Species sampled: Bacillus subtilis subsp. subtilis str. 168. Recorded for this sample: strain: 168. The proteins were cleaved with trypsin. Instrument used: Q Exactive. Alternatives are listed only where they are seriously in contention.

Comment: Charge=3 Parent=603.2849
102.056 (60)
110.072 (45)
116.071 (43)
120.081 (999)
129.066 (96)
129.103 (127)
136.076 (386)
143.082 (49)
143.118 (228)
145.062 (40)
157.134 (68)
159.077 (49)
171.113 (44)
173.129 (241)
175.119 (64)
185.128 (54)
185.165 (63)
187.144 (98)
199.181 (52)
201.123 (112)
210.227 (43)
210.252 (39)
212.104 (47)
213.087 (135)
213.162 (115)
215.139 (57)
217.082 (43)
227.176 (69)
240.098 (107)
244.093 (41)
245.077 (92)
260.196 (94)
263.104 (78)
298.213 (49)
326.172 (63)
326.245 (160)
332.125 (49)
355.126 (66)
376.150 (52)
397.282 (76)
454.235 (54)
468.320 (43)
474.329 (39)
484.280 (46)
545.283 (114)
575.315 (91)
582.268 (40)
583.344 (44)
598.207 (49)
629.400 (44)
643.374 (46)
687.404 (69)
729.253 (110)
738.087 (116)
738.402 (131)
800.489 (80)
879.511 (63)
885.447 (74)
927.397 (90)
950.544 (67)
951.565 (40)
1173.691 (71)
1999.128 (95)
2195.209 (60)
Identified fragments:
260.196: y2 +IK
187.144: y3(2+) +I
474.329: y4 +T
879.511: y7 +LYE
950.544: y8 +A
240.098: b2 +[Gln->pyro-Glu]-QQ
355.126: b3 +D
598.207: b5 +EN
729.253: b6 +M
129.103: y1-H2O
212.104: a2
102.056: imm. E
136.076: imm. Y
Suggested sequence: [Gln->pyro-Glu]-QQDENMEALYETIIK
Posterior probability: 99%
Not ruled out: none in contention
Chemical formula: C78H122N18O29S
Precursor error: -0.9 ppm
Explained intensity: 22%
Protein match: Large ribosomal subunit assembly factor BipA (bipA, O07631)
Protein's organism: Bacillus subtilis
Measured neutral mass: 1806.833 Da